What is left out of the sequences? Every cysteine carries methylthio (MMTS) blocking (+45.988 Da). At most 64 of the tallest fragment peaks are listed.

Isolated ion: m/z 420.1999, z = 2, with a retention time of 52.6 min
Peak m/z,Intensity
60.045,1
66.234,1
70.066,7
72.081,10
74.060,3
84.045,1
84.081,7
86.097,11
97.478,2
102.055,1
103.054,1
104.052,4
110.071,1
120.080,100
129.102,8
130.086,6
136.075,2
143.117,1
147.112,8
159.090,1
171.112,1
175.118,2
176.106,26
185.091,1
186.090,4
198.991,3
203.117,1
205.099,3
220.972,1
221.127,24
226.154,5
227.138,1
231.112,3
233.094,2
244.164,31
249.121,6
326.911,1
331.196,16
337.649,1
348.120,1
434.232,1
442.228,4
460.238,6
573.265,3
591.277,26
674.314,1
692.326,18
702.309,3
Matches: {"FTMESPK": "99%"}
Mods: none | Molecular formula: C37H58N8O12S | Error: -5.0 ppm | Matched intensity: 80% | Cleavages seen: 6 of 6 | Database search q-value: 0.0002 | Protein: High-affinity nicotinic acid transporter (TNA1, P53322) | Residues: 5-11 | Species: Saccharomyces cerevisiae | Residues whose order the peaks leave open: none
Peak assignments: imm F at 120.08; y2 at 244.16; y5 at 591.28; a2 at 221.13; y6 at 692.33; y3 at 331.20; y1 at 147.11; y1-H2O at 129.10; imm P at 70.07; imm K-NH3 at 84.08; y1-NH3 at 130.09; b2 at 249.12; y4 at 460.24; y2-H2O at 226.15; imm M at 104.05; y4-H2O at 442.23; y5-H2O at 573.27; b2-H2O at 231.11; internal TM-CO at 205.10; imm T at 74.06; internal TM at 233.09; imm E at 102.06; internal SP at 185.09; y6-H2O at 674.31; internal MES at 348.12; imm S at 60.05; imm E-H2O at 84.05; y2-NH3 at 227.14

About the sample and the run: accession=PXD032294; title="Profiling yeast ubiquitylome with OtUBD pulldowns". The sample was prepared from Saccharomyces cerevisiae. Sample conditions: material: whole cell lysate, affinity pulldown eluate; medium: YPD; time: mid-exponential phase. Proteolysis: trypsin. Acquisition instrument: Q Exactive.